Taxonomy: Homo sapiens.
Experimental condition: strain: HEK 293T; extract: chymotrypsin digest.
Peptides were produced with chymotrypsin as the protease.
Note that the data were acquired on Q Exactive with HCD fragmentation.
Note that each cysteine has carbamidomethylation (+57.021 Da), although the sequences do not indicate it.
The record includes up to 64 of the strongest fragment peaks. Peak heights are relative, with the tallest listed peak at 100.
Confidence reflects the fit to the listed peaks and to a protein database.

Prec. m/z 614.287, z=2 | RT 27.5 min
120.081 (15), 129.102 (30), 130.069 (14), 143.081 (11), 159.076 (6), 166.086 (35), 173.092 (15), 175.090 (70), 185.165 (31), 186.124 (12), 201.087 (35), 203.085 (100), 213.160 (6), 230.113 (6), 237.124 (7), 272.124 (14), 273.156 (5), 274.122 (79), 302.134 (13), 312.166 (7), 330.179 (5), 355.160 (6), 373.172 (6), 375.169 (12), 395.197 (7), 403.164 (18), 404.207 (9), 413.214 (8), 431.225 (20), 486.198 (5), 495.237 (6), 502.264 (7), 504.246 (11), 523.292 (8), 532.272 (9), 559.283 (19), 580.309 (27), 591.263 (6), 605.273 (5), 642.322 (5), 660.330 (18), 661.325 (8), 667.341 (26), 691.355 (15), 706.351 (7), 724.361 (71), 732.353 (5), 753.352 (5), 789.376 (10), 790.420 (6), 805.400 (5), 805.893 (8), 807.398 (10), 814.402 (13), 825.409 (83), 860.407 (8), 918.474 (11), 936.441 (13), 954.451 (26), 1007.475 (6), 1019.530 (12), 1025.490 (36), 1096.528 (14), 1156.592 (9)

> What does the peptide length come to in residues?
The peptide has 13 residues.

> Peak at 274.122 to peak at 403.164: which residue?
A residue mass of 129.043, that of glutamate (E), matches the observed gap of 129.042.

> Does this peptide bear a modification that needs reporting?
Nope.

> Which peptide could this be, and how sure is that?
MAAETGSGKTGAF
How sure: high, 99%

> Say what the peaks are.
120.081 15 immonium F
129.102 30 ?
130.069 14 ?
143.081 11 int. AA
159.076 6 int. TG
166.086 35 y1
173.092 15 int. AE-CO
175.090 70 a2
185.165 31 ?
186.124 12 int. GK
201.087 35 int. AE
203.085 100 b2
213.160 6 ?
230.113 6 int. TGA
237.124 7 y2
272.124 14 int. AAE
273.156 5 int. SGK
274.122 79 b3
302.134 13 int. AET
312.166 7 ?
330.179 5 int. GSGK
355.160 6 ?
373.172 6 int. AAET
375.169 12 a4
395.197 7 ?
403.164 18 b4
404.207 9 y9-H2O++
413.214 8 ?
431.225 20 ?
486.198 5 b5-H2O
495.237 6 ?
502.264 7 ?
504.246 11 y11-H2O++
523.292 8 y5
532.272 9 ?
559.283 19 ?
580.309 27 y6
591.263 6 ?
605.273 5 ?
642.322 5 ?
660.330 18 ?
661.325 8 ?
667.341 26 y7
691.355 15 ?
706.351 7 y8-H2O
724.361 71 y8
732.353 5 ?
753.352 5 ?
789.376 10 ?
790.420 6 ?
805.400 5 ?
805.893 8 ?
807.398 10 y9-H2O
814.402 13 ?
825.409 83 y9
860.407 8 ?
918.474 11 ?
936.441 13 y10-H2O
954.451 26 y10
1007.475 6 y11-H2O
1019.530 12 ?
1025.490 36 y11
1096.528 14 y12
1156.592 9 ?

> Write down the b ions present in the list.
b2, b3 and b4.

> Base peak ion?
m/z 203.085 is labelled b2, which refers to the first 2 residues (MA), charge 1+.